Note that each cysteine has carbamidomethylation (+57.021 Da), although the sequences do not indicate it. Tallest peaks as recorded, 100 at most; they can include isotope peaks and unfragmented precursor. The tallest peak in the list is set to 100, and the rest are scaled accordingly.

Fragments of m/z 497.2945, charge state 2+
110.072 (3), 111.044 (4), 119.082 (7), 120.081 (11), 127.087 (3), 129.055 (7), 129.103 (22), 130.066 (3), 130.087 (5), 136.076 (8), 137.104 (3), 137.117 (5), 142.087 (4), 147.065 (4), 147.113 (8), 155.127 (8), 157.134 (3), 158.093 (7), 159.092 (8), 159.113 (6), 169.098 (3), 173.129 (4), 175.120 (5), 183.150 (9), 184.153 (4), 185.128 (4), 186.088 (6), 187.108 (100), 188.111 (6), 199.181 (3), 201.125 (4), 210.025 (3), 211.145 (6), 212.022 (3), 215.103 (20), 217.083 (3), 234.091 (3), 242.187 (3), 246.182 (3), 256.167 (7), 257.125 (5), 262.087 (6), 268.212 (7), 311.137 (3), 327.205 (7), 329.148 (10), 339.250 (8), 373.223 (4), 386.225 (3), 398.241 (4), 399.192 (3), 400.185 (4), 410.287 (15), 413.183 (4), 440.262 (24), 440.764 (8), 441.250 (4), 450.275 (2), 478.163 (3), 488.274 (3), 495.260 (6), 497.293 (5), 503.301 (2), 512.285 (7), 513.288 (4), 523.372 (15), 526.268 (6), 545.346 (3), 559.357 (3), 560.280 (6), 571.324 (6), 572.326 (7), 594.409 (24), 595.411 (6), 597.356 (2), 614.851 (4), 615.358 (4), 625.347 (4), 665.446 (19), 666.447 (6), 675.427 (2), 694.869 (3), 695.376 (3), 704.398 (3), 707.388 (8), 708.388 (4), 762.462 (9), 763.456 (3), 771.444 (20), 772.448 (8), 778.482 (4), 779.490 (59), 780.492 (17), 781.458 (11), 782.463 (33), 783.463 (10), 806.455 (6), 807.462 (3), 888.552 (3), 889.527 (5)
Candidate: DVNAAIAAIK(+8) 0.99
Mods: a heavy SILAC label on K10 | Formula: C37[13C]6H76N10[15N]2O14 | Monoisotopic mass: 992.5746 Da | Error: -0.1 ppm | Intensity explained: 47% | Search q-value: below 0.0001 | From protein: Tubulin alpha-4A chain (TUBA4A, P68366) | Taxon: Homo sapiens | Measured neutral mass: 992.574 Da
Assigned peaks: 137.117 y1-H2O, 155.127 y1, 157.134 int. AI-CO, 158.093 int. NA-CO, 185.128 int. AI, 186.088 int. NA, 187.108 a2, 188.111 a2 isotope, 215.103 b2, 256.167 int. AAI, 257.125 int. NAA, 268.212 y2, 311.137 b3-H2O, 327.205 int. AAIA, 329.148 b3, 339.250 y3, 400.185 b4, 410.287 y4, 523.372 y5, 594.409 y6, 595.411 y6 isotope, 665.446 y7, 666.447 y7 isotope, 762.462 y8-NH3, 779.490 y8, 780.492 y8 isotope

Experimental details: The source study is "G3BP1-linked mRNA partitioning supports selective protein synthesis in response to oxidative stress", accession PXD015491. Organism(s): Homo sapiens. Conditions of this sample: strain: PC-3; material: cells; extract: streptavidin pull-down of APEX-biotinylated proteins; silac mix: light empty-vector APEX control and heavy APEX-G3BP1. The digest was prepared with trypsin. Instrument: Orbitrap Fusion Lumos (fragmentation by HCD).